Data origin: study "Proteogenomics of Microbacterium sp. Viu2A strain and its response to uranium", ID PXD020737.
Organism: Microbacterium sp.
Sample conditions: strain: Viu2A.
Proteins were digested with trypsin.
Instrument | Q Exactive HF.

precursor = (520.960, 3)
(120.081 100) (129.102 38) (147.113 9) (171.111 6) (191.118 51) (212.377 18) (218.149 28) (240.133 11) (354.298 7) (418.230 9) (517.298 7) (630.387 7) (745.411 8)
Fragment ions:
147.113	y(1)+
218.149	y(2)+
418.230	y(4)+
517.298	y(5)+
630.387	y(6)+
745.411	y(7)+
129.102	y(1)-H2O+
191.118	a(2)+
171.111	int. VA
120.081	imm(F)
Peptide call: AFEKVQLDLVAEAK
Certainty: 90%
Modified residues: none
Explained intensity: 88%
Bond coverage: 6 of 13
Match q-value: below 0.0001
From protein: Glutamine-hydrolyzing GMP synthase (guaA, A0ACD4B9A3)
Precursor neutral mass: 1559.858 Da
Order taken from the database: A1-L7, A11-E12